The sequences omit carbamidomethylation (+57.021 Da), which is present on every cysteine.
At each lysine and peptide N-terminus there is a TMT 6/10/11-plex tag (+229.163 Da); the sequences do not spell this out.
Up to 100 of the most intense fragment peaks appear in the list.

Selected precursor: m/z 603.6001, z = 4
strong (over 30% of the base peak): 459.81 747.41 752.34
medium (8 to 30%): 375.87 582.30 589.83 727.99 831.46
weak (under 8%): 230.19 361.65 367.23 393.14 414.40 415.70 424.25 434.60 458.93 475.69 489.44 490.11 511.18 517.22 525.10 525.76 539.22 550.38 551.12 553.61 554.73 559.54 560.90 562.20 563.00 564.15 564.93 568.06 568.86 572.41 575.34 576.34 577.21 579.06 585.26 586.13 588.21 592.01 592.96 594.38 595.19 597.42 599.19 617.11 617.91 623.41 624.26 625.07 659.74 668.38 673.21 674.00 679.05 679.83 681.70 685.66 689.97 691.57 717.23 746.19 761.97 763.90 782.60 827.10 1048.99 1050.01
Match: YKPMAEAEDANKK
Estimated confidence: firm, 99%
Alternatives: n/a
PTMs: only the fixed ones; Elemental formula: C96[13C]16H183N21[15N]4O30S; Precursor mass error: +0.5 ppm; Source protein: G-protein coupled receptor-associated sorting protein 1 (Gprasp1, Q5U4C1); Residues: 658-670; Species: Mus musculus; Observed mass: 2410.371 Da; Order taken from the database: P3-E6, A10-K13
Explained peaks:
459.81 y4 2+
747.41 b9 2+
375.87 b2 2+
582.30 y6 2+
589.83 b6 2+
689.97 b8 2+
393.14 b1

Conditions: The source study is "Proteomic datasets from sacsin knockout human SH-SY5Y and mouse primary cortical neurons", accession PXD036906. The sample analysed here came from Mus musculus. Digestion was done with trypsin. Fragmentation technique: CID. Fragment tolerance: 0.5 m/z.